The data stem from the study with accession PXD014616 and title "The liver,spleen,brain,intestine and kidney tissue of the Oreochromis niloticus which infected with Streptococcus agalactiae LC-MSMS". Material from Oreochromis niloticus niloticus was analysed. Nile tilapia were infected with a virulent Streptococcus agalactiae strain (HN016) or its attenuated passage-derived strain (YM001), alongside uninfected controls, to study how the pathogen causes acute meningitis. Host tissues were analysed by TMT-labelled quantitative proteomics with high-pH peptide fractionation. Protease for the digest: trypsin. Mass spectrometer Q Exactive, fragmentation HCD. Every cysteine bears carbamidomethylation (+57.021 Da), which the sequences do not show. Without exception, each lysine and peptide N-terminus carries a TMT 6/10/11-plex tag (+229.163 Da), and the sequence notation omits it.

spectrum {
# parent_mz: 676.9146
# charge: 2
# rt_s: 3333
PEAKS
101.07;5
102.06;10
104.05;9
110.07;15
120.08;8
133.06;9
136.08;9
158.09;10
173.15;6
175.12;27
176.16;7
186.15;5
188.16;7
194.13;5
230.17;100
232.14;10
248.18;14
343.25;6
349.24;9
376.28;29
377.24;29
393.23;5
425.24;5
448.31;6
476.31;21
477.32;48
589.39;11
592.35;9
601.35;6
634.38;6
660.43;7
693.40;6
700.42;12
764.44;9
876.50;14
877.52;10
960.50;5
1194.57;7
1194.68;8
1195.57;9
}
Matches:
* FVIATN[Deamidated]TK: 0.99
Chemical formula: C57[13C]8H107N11[15N]2O17
Monoisotopic mass: 1351.8117 Da
Precursor mass error: +2.2 ppm
Matched intensity: 59%
Backbone bonds with an ion: 7 of 7
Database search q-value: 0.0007
Organism: Oreochromis niloticus
Observed mass: 1351.815 Da
Fragment matches:
y1	376.28
y2	477.32
y3	592.35
y4	693.40
y5	764.44
y6	877.52
b1	377.24
b2	476.31
b3	589.39
b4	660.43
b6	876.50
a1	349.24
a2	448.31
imm. F	120.08
whole tag	230.17